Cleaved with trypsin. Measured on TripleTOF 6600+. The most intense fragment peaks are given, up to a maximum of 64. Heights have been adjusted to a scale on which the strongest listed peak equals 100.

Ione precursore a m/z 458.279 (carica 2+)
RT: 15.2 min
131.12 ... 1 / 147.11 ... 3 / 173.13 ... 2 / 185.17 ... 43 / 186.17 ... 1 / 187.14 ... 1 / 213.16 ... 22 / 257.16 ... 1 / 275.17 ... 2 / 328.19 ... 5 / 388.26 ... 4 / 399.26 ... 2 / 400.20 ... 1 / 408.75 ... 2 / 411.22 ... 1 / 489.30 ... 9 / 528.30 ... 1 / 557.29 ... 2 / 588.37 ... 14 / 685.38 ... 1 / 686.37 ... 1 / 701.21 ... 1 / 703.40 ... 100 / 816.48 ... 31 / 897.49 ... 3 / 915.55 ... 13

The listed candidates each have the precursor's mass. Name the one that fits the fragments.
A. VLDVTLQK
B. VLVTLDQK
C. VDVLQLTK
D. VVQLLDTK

Final answer: A, VLDVTLQK.

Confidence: 0.99
Marked peaks:
ion	m/z
y1	147.11
a2	185.17
b2	213.16
y2-H2O	257.16
y2	275.17
b3	328.19
y3	388.26
y7++	408.75
y4	489.30
b5	528.30
y5	588.37
y6-H2O	685.38
y6-NH3	686.37
y6	703.40
y7	816.48
p	915.55